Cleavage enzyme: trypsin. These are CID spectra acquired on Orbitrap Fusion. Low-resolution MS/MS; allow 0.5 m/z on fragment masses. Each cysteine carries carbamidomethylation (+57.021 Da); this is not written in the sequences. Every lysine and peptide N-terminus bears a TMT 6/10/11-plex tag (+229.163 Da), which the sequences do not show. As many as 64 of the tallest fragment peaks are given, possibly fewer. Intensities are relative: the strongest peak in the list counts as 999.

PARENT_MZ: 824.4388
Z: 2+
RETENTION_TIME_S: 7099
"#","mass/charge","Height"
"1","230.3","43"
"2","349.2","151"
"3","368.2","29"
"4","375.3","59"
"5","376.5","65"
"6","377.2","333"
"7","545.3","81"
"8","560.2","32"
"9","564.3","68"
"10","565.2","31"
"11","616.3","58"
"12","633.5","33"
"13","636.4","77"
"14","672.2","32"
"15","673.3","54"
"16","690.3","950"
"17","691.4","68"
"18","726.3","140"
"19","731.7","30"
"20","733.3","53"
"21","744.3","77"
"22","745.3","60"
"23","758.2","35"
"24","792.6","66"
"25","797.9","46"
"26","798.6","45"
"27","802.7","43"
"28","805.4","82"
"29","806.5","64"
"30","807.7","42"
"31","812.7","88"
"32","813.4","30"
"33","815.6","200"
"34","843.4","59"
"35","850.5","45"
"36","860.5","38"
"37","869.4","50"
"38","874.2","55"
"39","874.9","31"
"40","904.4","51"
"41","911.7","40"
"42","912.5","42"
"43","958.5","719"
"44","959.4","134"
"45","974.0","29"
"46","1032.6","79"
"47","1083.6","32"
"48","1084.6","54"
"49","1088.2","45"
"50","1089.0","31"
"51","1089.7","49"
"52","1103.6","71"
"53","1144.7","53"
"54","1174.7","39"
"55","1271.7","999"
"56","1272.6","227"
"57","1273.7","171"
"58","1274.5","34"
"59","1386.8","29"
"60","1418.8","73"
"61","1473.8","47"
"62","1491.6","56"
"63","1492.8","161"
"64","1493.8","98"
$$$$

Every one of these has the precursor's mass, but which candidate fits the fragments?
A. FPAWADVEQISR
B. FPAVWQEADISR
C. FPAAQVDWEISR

Option C, FPAAQVDWEISR. Ion matches (b and y): 12 for A, 12 for B and 19 for C.

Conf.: confident
Fragment matches:
m/z 349.2: a(1)
m/z 375.3: y(3)
m/z 377.2: b(1)
m/z 545.3: b(3)
m/z 616.3: b(4)
m/z 636.4: y(11)++
m/z 673.3: y(5)-NH3
m/z 690.3: y(5)
m/z 691.4: y(5) M+1
m/z 726.3: b(5)-H2O
m/z 744.3: b(5)
m/z 805.4: y(6)
m/z 815.6: precursor-H2O++
m/z 843.4: b(6)
m/z 904.4: y(7)
m/z 958.5: b(7)
m/z 959.4: b(7) M+1
m/z 1032.6: y(8)
m/z 1103.6: y(9)
m/z 1144.7: b(8)
m/z 1174.7: y(10)
m/z 1271.7: y(11)
m/z 1272.6: y(11) M+1
m/z 1386.8: b(10)
m/z 1473.8: b(11)